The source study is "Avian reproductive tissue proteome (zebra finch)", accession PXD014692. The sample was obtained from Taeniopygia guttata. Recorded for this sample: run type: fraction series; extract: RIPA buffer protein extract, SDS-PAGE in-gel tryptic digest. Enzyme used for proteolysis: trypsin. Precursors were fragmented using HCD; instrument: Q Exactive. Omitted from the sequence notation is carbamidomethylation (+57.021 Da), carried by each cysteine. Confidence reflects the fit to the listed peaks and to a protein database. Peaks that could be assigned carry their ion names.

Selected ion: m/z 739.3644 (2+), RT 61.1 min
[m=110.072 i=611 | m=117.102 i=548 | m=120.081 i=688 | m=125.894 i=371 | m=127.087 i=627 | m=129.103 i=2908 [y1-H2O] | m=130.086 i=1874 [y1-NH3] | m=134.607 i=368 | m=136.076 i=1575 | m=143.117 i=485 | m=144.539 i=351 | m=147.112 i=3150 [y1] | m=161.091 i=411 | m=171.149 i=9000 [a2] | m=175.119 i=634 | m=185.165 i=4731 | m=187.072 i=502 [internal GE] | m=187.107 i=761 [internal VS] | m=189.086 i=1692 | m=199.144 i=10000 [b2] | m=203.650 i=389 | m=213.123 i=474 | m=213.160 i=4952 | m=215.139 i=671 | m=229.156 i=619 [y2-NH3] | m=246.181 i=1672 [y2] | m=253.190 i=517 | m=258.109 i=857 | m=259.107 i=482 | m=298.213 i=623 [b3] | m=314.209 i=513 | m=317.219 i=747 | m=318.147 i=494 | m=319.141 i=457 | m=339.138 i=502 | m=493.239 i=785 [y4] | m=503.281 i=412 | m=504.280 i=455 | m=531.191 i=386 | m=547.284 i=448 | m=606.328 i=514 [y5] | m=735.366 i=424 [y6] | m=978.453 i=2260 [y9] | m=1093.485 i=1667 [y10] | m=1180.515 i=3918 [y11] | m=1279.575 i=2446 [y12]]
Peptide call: VVVSN(deam)GGEELSCVK
Probability correct: 99%
Molecular formula: C61H104N16O24S | Intensity explained: 63% | Neutral mass: 1476.714 Da | Residues whose order the peaks leave open: G6-E8, S11-C12